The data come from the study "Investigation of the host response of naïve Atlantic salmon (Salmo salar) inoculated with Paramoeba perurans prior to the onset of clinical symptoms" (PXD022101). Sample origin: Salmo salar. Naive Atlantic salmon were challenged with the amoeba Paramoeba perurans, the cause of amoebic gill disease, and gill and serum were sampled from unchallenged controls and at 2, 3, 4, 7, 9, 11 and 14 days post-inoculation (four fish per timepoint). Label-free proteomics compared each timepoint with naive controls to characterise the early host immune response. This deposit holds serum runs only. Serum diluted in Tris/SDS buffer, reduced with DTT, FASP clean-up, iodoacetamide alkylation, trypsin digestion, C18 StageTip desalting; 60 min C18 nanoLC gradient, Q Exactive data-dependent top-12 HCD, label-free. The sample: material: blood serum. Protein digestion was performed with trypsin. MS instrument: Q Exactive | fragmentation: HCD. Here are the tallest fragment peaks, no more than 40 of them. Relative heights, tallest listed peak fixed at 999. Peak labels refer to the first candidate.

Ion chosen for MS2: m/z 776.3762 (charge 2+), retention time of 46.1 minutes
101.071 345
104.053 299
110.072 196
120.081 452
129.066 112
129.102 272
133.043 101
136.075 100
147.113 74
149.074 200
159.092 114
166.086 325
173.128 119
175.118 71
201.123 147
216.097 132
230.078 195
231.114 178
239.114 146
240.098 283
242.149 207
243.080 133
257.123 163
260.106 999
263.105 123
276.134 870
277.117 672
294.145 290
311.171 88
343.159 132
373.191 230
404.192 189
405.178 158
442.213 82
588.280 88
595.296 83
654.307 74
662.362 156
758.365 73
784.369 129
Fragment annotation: immonium Q at 101.071 | immonium M at 104.053 | immonium F at 120.081 | y1 at 166.086 | internal LS-CO at 173.128 | internal LS at 201.123 | internal SQ at 216.097 | internal DN at 230.078 | internal QL at 242.149 | b2-NH3 at 243.080 | internal QQ at 257.123 | b2 at 260.106 | y2-H2O at 276.134 | y2-NH3 at 277.117 | y2 at 294.145 | internal LDN at 343.159 | b3 at 373.191 | y3-H2O at 404.192 | y3-NH3 at 405.178 | b4-H2O at 442.213 | b5 at 588.280
Top candidate: MQLSQSLDNLQQF, probability 90%
PTMs: none
Theoretical neutral mass: 1550.7399 Da
Error: -1.3 ppm
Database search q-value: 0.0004
Termini: one end was not made by the enzyme
Order not shown by the fragments: M1-Q2, S4-Q5, S6-Q11